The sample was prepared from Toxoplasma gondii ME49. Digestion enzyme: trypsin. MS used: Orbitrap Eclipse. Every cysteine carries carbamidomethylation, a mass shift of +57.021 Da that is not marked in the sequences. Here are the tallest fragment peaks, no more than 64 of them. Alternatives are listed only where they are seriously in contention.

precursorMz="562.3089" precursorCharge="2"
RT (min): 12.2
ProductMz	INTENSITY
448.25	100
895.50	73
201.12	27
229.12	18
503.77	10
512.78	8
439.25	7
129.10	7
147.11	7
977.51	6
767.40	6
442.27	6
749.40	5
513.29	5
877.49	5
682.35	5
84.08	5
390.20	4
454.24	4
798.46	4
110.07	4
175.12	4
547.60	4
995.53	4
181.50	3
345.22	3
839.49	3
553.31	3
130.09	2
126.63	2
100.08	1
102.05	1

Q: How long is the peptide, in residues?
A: Residue count: 10.

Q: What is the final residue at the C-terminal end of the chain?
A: K, lysine.

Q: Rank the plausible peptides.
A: VEPERAPPTK
Match confidence: confident
Could also be: -

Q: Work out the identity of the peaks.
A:
- imm K-NH3, 84.08
- imm E, 102.05
- y1-H2O+, 129.10
- y1-NH3+, 130.09
- y1+, 147.11
- a2+, 201.12
- b2+, 229.12
- y3+, 345.22
- b7++, 390.20
- y8-H2O++, 439.25
- y4+, 442.27
- y8++, 448.25
- int. PERA, 454.24
- y9-H2O++, 503.77
- y9++, 512.78
- p-H2O++, 553.31
- b6+, 682.35
- y8-H2O+, 877.49
- y8+, 895.50
- b9+, 977.51

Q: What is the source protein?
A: Myosin-B/C (O00936), residues 857 to 866.

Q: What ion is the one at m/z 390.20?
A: The ion b7++ gives the peak at m/z 390.20; it corresponds to the first 7 residues (VEPERAP), charge 2+.

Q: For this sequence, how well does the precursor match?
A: The calculated value is m/z 562.3089, and the resulting error is -0.1 ppm.